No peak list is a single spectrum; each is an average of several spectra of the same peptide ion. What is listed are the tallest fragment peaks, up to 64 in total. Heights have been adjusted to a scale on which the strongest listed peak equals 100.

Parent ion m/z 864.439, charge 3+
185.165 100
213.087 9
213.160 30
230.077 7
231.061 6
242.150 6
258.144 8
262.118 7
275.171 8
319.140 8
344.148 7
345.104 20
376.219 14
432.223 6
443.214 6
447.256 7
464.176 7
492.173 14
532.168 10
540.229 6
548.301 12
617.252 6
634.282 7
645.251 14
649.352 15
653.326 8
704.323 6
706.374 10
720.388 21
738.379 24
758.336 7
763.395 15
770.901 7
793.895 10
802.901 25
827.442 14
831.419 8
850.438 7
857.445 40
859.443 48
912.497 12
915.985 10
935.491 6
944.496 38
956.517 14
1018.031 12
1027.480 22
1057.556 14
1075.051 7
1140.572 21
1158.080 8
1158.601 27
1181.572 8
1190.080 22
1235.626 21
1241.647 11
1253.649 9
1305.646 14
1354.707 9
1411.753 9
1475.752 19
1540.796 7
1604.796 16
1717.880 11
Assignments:
- 275.171: y2
- 376.219: y3
- 447.256: y4
- 548.301: y5
- 649.352: y6
- 720.388: y7
- 857.445: y8
- 956.517: y9
- 1057.556: y10
- 1158.601: y11
- 1305.646: y12
- 653.326: y12^2+
- 1475.752: y14
- 738.379: y14^2+
- 1604.796: y15
- 802.901: y15^2+
- 1717.880: y16
- 859.443: y16^2+
- 915.985: y17^2+
- 944.496: y18^2+
- 1018.031: y19^2+
- 1075.051: y20^2+
- 1190.080: y22^2+
- 831.419: y23^3+
- 213.160: b2
- 443.214: b4
- 704.323: b6
- 258.144: y2-17
- 1241.647: y12-64
- 1411.753: y14-64
- 706.374: y14-64^2+
- 1540.796: y15-64
- 770.901: y15-64^2+
- 793.895: y15-18^2+
- 827.442: y16-64^2+
- 850.438: y16-18^2+
- 912.497: y18-64^2+
- 935.491: y18-18^2+
- 1158.080: y22-64^2+
- 1181.572: y22-17^2+
- 540.229: b5-17
- 185.165: a2
- 230.077: DN internal
- 231.061: N(deam)D internal
- 262.118: NF internal
- 319.140: NFG internal
- 344.148: IN(deam)D internal
- 345.104: N(deam)DN internal
- 432.223: NFGI internal
- 492.173: N(deam)DNF internal
What it could be:
1) VIN(deam)DNFGIIEGLM(ox)TTVHATTATQK (prob. 98%)
Modified residues: deamidation on N3 and oxidation on M13
Molecular formula: C112H183N29O39S
Monoisotopic mass: 2590.2949 Da
Explained intensity: 82%
Source protein: Glyceraldehyde-3-phosphate dehydrogenase A (gapA, P0A9B2)

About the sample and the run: Taxonomy: Escherichia coli. Precursor fragmentation: HCD.